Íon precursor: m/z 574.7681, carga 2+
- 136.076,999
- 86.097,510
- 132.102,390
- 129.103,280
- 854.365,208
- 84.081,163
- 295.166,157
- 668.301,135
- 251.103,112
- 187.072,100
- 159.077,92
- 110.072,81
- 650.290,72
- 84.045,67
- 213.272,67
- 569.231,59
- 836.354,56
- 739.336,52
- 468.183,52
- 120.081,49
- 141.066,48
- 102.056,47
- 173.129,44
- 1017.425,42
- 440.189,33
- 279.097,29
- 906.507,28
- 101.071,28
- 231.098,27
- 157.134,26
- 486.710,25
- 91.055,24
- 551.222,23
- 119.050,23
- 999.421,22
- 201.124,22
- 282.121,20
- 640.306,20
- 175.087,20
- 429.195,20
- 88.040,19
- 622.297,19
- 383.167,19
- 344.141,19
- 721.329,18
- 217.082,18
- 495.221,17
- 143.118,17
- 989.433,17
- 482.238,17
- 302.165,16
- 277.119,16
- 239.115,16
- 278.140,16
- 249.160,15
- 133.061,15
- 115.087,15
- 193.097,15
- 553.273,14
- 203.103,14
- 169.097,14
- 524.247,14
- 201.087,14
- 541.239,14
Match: GESGHTVADYL [0.99]
PTMs: none | Elemental formula: C49H73N13O19 | Theoretical neutral mass: 1147.5146 Da | Error: +6.2 ppm | Intensity explained: 77% | Bond coverage: 7 of 10 | Source protein: Dual specificity tyrosine-phosphorylation-regulated kinase 1A (DYRK1A, Q13627) | Position in protein: 440-450 | Organism: Homo sapiens | Order not fixed by the main ion series: G1-E2, S3-H5
Fragment assignments: 84.045 (Imm-E-H2O), 86.097 (Imm-L/I), 88.040 (Imm-D), 102.056 (Imm-E), 110.072 (Imm-H), 132.102 (y1), 136.076 (Imm-Y), 159.077 (a2), 173.129 (int(TV-CO)), 187.072 (b2), 201.124 (int(TV)), 217.082 (int(ES)), 239.115 (int(HT)), 251.103 (int(DY-CO)), 279.097 (int(DY)), 282.121 (int(SGH)), 295.166 (y2), 383.167 (int(SGHT)), 440.189 (a5), 468.183 (b5), 541.239 (a6), 551.222 (b6-H2O), 569.231 (b6), 640.306 (a7), 650.290 (b7-H2O), 668.301 (b7), 721.329 (b8-H2O), 739.336 (b8), 836.354 (b9-H2O), 854.365 (b9), 989.433 (a10), 999.421 (b10-H2O), 1017.425 (b10)

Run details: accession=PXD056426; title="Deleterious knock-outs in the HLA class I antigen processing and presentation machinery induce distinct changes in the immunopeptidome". Taxonomy: Homo sapiens. Experimental condition: strain: HAP1; material: cultured cells; extract: HLA class I immunopeptides (W6/32 immunoprecipitation). The peptides under study were measured in the absence of a protease digestion step. The peptide ions were fragmented by HCD; the mass spectrometer was Q Exactive HF.